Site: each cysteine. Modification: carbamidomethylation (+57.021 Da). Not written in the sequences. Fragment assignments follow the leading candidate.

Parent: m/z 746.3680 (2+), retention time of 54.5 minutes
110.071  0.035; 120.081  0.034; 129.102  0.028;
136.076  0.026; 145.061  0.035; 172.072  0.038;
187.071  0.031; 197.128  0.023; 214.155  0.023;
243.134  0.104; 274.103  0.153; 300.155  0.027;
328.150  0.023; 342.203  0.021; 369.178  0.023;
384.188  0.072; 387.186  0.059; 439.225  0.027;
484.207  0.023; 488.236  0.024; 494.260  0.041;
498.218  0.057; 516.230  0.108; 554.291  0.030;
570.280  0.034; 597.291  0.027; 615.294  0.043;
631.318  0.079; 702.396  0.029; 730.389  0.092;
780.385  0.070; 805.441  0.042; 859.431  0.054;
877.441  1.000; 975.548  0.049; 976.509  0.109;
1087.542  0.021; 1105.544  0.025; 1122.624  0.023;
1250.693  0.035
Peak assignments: y3 +HVE at 384.19, y5 +GI at 554.29, y7 +PE at 780.39, y8 +P at 877.44, y8²⁺ at 439.23, y9 +V at 976.51, y10 +E at 1105.54, b2 +SG at 145.06, b3 +E at 274.10, b4 +L at 387.19, b5 +E at 516.23, b6 +V at 615.29, y8-H2O at 859.43, y10-H2O at 1087.54, b4-H2O at 369.18, b5-H2O at 498.22, b6-H2O at 597.29, a5 at 488.24, internal GE at 187.07, internal VP at 197.13, internal EL at 243.13, internal GEL at 300.16, internal LEV at 342.20, internal PPEGI at 494.26, internal PPEGIH at 631.32, H immonium at 110.07
Peptide candidates:
  SGELEVPPEGIHVE (99%)
PTMs: none; Chemical formula: C65H102N16O24; Explained intensity: 82%; Precursor neutral mass: 1490.721 Da; Peptide ends: one end was not made by the enzyme; Residues whose order the peaks leave open: S1-G2, P8-E9, G10-I11, H12-E14

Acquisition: This sample is of Sordaria macrospora origin. Recorded for this sample: strain: R19027 (wild type); genotype: wild type; genome: PRJNA391581; material: mycelium; time: 7 days; medium: BMM liquid medium; method: trypsin digestion, pH 8. Proteolysis: trypsin.